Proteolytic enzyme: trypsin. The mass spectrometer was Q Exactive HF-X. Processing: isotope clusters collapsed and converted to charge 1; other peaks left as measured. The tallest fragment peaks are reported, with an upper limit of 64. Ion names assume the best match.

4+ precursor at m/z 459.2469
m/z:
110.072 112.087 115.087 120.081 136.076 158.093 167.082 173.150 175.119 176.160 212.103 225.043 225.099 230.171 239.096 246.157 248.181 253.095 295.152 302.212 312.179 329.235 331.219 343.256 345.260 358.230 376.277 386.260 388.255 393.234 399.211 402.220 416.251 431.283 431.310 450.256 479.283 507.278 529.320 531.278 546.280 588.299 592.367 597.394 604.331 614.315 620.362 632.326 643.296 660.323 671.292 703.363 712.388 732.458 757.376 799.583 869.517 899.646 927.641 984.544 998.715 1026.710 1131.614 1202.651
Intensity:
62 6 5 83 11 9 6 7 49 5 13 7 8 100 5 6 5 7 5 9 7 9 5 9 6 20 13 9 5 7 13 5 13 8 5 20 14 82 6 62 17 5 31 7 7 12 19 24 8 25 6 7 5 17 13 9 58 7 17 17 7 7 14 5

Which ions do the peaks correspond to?
y1 +R (175.119) | y2 +A (246.157) | y3^2+ +K(tmt) (302.212) | y4 +E (732.458) | y5 +H (869.517) | y6 +D (984.544) | y7 +F (1131.614) | y8 +A (1202.651) | b1 +(tmt)-W (416.251) | b2 +D (531.278) | b3 +T (632.326) | b4 +A (703.363) | y1-17 (158.093) | b3-18 (614.315) | a1 (388.255) | a3 (604.331) | internal DH-28 (225.099) | internal DH (253.095) | immonium H (110.072) | immonium R-17 (112.087) | immonium F (120.081) | whole tag (230.171)

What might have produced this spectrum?
(tmt)-WDTAFDHEK(tmt)AR [almost certain]